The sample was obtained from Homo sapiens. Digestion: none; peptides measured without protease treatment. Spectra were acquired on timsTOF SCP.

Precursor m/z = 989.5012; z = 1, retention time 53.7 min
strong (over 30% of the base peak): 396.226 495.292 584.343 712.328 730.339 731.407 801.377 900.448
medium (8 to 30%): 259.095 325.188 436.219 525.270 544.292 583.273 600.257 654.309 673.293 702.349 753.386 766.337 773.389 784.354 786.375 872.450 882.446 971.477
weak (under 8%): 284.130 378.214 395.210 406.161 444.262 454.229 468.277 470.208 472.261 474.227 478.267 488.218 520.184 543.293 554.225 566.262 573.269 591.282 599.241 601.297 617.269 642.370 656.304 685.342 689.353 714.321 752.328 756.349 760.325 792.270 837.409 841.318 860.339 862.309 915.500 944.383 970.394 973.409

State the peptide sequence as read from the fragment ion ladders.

A precursor at m/z 989.5012 with charge 1+ means a neutral mass of 988.494 Da.

With a proton (1.007) as the starting point, the b ladder from the N-terminus reads:
b2 259.095: +258.088 = perhaps E + E
b3 406.161: +147.066 = F
b5 617.269: +211.108 = maybe N + P; order not shown
b6 730.339: +113.070 = L/I
b7 801.377: +71.038 = A
b8 900.448: +99.071 = V
Interval from the last b ion to the full peptide (MH+ less H2O): 71.04 = A

Together the steps give [258.088]F[211.108]LAVA, with each open stretch written as its mass. L = Leu or Ile.

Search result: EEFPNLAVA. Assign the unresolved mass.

The gap of 258.088 is EE, calculated 258.085.
The gap of 211.108 is PN, calculated 211.096.
Total: 988.487 Da calculated, 988.494 Da from the precursor.

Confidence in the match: very strong
Matched peaks: b2 259.095; internal-PNL 325.188; internal-PNLA 396.226; b3 406.161; internal-FPNL 472.261; internal-EFPN 488.218; internal-PNLAV 495.292; y6 584.343; b5-H2O 599.241; b5 617.269; a6 702.349; b6-H2O 712.328; b6 730.339; y7 731.407; a7 773.389; b7-NH3 784.354; b7 801.377; a8 872.450; b8-H2O 882.446; b8 900.448; precursor-H2O 971.477